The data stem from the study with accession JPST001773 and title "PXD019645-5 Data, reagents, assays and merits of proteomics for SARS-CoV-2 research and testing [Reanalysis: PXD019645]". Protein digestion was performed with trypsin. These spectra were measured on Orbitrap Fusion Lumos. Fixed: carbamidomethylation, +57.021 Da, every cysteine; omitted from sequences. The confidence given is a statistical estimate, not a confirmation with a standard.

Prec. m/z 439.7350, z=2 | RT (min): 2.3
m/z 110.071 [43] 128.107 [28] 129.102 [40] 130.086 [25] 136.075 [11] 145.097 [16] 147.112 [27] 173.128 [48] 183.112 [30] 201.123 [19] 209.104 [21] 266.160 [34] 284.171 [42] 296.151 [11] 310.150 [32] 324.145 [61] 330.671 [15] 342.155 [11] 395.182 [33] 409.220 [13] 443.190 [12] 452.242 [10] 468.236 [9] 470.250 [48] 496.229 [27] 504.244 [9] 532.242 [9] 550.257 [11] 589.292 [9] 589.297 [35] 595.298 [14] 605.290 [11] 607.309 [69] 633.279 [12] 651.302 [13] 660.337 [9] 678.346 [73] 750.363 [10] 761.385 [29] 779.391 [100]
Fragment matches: imm. H (110.071), y1-H2O (129.102), y1-NH3 (130.086), y1 (147.112), a2 (173.128), b2-H2O (183.112), b2 (201.123), int. AH (209.104), y2-H2O (266.160), y2 (284.171), int. HW-CO (296.151), int. TAH (310.150), int. HW (324.145), int. AHW (395.182), b4 (409.220), y3-H2O (452.242), y3 (470.250), int. TAHW (496.229), int. AHWH (532.242), y4-H2O (589.297), b5 (595.298), y4 (607.309), y5 (678.346), y6-H2O (761.385), y6 (779.391)
Plausible peptides:
1) VTAHWHK (99%)
Molecular formula: C41H59N13O9
Precursor error: -0.5 ppm
Stretches of unproven order: none